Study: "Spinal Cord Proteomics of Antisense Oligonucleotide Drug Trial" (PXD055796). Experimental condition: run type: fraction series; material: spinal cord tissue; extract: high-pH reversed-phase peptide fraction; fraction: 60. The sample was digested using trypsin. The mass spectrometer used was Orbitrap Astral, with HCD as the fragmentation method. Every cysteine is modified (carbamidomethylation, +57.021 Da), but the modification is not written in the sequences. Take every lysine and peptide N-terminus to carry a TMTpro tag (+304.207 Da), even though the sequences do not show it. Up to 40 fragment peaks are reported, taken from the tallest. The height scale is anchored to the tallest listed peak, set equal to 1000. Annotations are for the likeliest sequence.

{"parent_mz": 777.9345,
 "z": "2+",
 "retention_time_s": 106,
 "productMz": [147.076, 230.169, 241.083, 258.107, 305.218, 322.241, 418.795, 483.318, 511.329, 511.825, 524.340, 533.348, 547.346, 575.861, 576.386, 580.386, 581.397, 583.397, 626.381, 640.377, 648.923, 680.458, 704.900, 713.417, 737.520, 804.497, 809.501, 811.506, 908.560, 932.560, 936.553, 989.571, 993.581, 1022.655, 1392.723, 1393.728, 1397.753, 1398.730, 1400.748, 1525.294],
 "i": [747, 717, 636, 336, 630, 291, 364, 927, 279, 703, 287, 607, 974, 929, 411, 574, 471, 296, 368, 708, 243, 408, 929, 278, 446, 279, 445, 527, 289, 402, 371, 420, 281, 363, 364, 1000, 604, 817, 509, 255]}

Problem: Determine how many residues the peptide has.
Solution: Its length is 9 residues.

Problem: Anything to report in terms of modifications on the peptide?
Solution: None to report.

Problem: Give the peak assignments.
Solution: b5++ = 547.35, b6++ = 575.86, b8++ = 704.90, y1 = 147.08, b7++ = 640.38, b4++ = 511.83, b1 = 737.52, b4 = 1022.66, y2-H2O = 258.11

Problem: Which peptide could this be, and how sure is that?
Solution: KVEGAGEEQ (prob. 0.99)

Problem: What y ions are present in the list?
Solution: y1.

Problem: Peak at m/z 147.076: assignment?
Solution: m/z 147.076 is labelled y1, which refers to the last residue (Q), charge 1+.

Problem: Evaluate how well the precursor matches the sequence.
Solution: Referenced to the computed m/z of 777.9346, the error is -0.1 ppm.